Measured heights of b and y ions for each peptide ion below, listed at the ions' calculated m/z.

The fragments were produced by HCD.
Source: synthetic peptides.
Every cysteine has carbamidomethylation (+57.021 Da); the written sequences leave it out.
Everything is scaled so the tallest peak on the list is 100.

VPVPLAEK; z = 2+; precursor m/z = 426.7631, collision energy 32
147.113 3 y1
197.128 32 b2
276.155 3 y2
279.168 9 y5^2
296.197 2 b3
347.193 13 y3
377.229 10 y7^2
460.277 5 y4
557.329 100 y5
656.398 13 y6
753.451 12 y7

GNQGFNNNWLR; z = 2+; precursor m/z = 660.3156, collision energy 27
172.072 22 b2
175.119 37 y1
288.203 32 y2
300.130 17 b3
357.152 9 b4
408.709 1 y6^2
474.282 22 y3
482.243 4 y7^2
504.220 5 b5
510.754 1 y8^2
574.783 27 y9^2
588.325 23 y4
618.263 3 b6
631.805 3 y10^2
702.368 32 y5
816.411 72 y6
963.480 37 y7
1020.501 100 y8
1032.428 2 b9
1148.560 10 y9

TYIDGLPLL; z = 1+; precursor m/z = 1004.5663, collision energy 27
245.186 6 y2
265.118 12 b2
342.239 100 y3
378.202 5 b3
455.323 6 y4
493.229 5 b4
550.251 38 b5
663.335 24 b6
740.455 2 y7
760.388 4 b7
873.472 2 b8

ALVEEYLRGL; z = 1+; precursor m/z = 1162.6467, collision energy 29
185.128 4 b2
284.197 9 b3
345.224 13 y3
413.239 14 b4
458.309 8 y4
542.282 29 b5
621.372 71 y5
705.345 43 b6
750.414 72 y6
818.429 17 b7
974.531 100 b8
1031.552 14 b9

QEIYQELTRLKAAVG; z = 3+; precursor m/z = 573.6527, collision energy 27
175.108 8 y2
258.108 14 b2
317.182 2 y4
371.193 5 b3
408.259 4 y8^2
445.277 1 y5
464.801 9 y9^2
529.322 28 y10^2
534.256 2 b4
593.351 62 y11^2
674.883 100 y12^2
731.425 37 y13^2
795.946 7 y14^2
815.510 1 y8
1057.636 2 y10

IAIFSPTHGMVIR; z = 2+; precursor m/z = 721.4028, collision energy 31
175.119 16 y1
185.128 51 b2
288.203 4 y2
298.213 34 b3
356.700 8 y6^2
387.271 2 y3
445.281 5 b4
455.750 37 y8^2
499.266 46 y9^2
518.312 2 y4
532.313 3 b5
572.800 37 y10^2
575.333 18 y5
629.342 38 y11^2
664.861 29 y12^2
712.392 20 y6
813.440 9 y7
867.472 2 b8
910.493 100 y8
997.525 64 y9
1144.593 56 y10
1154.603 2 b11
1257.677 11 y11
1267.687 2 b12
1328.714 2 y12

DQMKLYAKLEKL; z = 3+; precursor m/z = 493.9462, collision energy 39
132.102 46 y1
244.093 100 b2
260.197 55 y2
315.713 4 y5^2
351.231 5 y6^2
375.133 15 b3
389.239 27 y3
432.763 5 y7^2
489.305 6 y8^2
502.324 26 y4
503.228 7 b4
553.353 10 y9^2
616.312 25 b5
618.873 4 y10^2
630.419 19 y5
701.456 19 y6
779.376 6 b6
850.413 4 b7
864.519 25 y7
977.603 14 y8
1105.698 2 y9

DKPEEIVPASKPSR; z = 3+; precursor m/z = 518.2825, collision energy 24
244.129 13 b2
359.204 5 y3
371.714 29 y7^2
406.213 2 b7^2
421.248 2 y8^2
477.790 1 y9^2
542.311 3 y10^2
574.331 4 y5
599.267 3 b5
606.833 3 y11^2
645.368 2 y6
646.348 1 b12^2
655.359 100 y12^2
712.351 11 b6
742.421 24 y7
811.420 9 b7
841.489 2 y8

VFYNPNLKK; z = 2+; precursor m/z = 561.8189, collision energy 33
147.113 29 y1
247.144 40 b2
275.208 13 y2
357.219 3 y6^2
388.292 7 y3
410.207 5 b3
438.751 6 y7^2
502.335 5 y4
512.285 18 y8^2
599.388 76 y5
713.430 44 y6
876.494 100 y7
1023.562 29 y8

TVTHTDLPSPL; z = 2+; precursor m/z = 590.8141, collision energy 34
201.123 2 b2
229.155 100 y2
316.187 5 y3
413.239 3 y4
439.230 6 b4
540.278 6 b5
655.305 18 b6
768.389 24 b7
865.441 2 b8
952.473 8 b9